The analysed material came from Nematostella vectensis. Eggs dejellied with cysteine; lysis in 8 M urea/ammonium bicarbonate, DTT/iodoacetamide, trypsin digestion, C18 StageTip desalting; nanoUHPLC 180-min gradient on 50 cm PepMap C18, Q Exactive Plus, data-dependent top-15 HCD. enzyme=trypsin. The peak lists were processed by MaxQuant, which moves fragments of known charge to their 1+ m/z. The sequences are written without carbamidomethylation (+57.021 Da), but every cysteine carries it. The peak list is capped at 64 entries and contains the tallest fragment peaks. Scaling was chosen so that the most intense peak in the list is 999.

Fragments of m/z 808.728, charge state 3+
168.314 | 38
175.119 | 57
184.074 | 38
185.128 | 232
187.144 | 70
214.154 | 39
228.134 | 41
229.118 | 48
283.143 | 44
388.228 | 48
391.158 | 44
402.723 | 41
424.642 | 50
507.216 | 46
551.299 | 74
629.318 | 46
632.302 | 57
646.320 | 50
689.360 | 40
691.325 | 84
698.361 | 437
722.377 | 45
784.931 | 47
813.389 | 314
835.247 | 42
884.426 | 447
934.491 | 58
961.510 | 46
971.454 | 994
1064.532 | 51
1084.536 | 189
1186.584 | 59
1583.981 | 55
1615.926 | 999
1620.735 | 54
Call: ALYDEVIAGSGYTISADFYNVR, probability 0.99
Calculated monoisotopic mass: 2423.1645 Da
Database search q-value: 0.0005
Protein: 3-keto-disaccharide hydrolase domain-containing protein (NEMVEDRAFT_v1g246689, A7SQ30)
Organism: Nematostella vectensis
Interpreted peaks:
* 175.119 = y1
* 388.228 = y3
* 551.299 = y4
* 698.361 = y5
* 813.389 = y6
* 884.426 = y7
* 971.454 = y8
* 1084.536 = y9
* 1620.735 = y15
* 185.128 = b2
* 691.325 = b6
* 229.118 = int EV